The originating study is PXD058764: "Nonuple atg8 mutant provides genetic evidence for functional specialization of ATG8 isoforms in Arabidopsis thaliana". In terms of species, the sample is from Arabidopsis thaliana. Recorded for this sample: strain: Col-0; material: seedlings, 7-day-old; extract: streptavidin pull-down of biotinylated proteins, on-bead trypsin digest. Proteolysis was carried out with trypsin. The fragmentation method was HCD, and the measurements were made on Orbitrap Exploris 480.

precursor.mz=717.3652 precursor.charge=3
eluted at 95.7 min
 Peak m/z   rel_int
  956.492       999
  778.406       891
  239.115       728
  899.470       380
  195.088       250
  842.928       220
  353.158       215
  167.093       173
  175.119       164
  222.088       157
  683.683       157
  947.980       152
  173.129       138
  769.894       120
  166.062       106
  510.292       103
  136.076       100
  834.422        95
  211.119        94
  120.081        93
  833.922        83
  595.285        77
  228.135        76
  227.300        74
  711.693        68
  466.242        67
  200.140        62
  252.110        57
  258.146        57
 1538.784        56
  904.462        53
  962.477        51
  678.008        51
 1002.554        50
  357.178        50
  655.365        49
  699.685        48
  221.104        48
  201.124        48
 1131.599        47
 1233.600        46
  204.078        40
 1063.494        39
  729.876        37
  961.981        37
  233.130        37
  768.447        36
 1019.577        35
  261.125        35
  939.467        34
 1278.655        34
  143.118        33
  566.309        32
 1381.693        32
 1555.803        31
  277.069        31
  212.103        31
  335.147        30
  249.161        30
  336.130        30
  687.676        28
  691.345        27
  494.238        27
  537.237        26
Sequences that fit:
#1 THNLEPYFESFINNLRR - 0.90
Chemical formula: C97H144N28O28
Calculated monoisotopic mass: 2149.0705 Da
Mass error: +1.5 ppm
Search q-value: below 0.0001
From protein: Keratin, type II cytoskeletal 1 (KRT1, P04264)
Location: 224-240
Taxon: Homo sapiens
Residues the ladder does not order: Y7-E9, S10-R16
Ions assigned:
ion	m/z
imm(F)	120.08
imm(Y)	136.08
y1	175.12
int NL-28	200.14
a2	211.12
b2-18	221.10
int NL	228.14
int PY-28	233.13
b2	239.12
int HN	252.11
int PY	261.13
b3-18	335.15
b3-17	336.13
b3	353.16
int NLE	357.18
b4	466.24
int HNLE	494.24
y8^2	510.29
int EPYF	537.24
b5	595.29
y5-17	655.37
y16^3	683.68
p-17^3	711.69
y11^2	729.88
y6-17	768.45
y12-17^2	769.89
y12^2	778.41
y13-18^2	833.92
y13-17^2	834.42
y13^2	842.93
y14^2	899.47
y15-17^2	947.98
y15^2	956.49
y8-17	1002.55
y8	1019.58
y9-17	1131.60
y10-17	1278.66
y12-17	1538.78
y12	1555.80